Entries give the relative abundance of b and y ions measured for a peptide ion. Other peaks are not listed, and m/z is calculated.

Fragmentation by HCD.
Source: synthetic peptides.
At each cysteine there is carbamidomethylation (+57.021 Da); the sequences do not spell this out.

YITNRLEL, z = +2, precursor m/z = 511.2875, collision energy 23
132.102	6	y1
261.145	2	y2
277.155	26	b2
373.214	2	y6++
378.202	2	b3
445.740	18	b7++
644.373	7	y5
648.346	2	b5
745.420	100	y6
761.430	6	b6
858.504	7	y7
890.473	10	b7

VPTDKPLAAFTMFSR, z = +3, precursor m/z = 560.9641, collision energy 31
175.119	7	y1
197.128	17	b2
262.151	10	y2
270.634	4	y4++
298.176	2	b3
321.157	10	y5++
376.221	2	b7++
394.692	11	y6++
409.219	57	y3
411.740	6	b8++
447.258	8	b9++
520.792	3	b10++
522.271	36	y9++
540.260	75	y4
570.797	9	y10++
634.845	13	y11++
641.308	100	y5
692.358	8	y12++
742.882	30	y13++
751.435	4	b7
788.376	45	y6
791.408	44	y14++
822.472	6	b8
859.413	28	y7
893.509	10	b9
930.450	15	y8
1040.578	2	b10
1043.534	4	y9
1140.587	37	y10

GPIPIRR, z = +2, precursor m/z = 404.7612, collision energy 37
155.081	100	b2
175.119	57	y1
268.166	3	b3
271.182	41	y4++
327.724	1	y5++
331.220	2	y2
376.250	2	y6++
444.304	2	y3
541.357	42	y4
634.404	1	b6
654.441	4	y5

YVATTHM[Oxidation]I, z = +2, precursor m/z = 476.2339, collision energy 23
263.139	39	b2
279.137	2	y2
334.176	4	b3
394.702	2	y7++
410.687	1	b7++
416.196	4	y3
517.244	5	y4
618.292	13	y5
689.329	100	y6
788.397	8	y7

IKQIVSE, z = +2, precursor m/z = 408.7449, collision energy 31
148.060	84	y1
235.092	100	y2
242.186	14	b2
370.245	34	b3
483.329	16	b4
582.397	8	b5
703.398	18	y6

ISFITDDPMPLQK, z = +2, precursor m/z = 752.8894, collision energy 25
147.113	17	y1
201.123	15	b2
275.171	5	y2
348.192	37	b3
461.276	10	b4
485.308	46	y4
652.831	12	y11++
713.401	44	y6
792.377	7	b7
828.428	18	y7
943.455	33	y8
1020.471	8	b9
1044.503	100	y9
1157.587	35	y10
1230.608	4	b11
1304.656	13	y11
1391.688	8	y12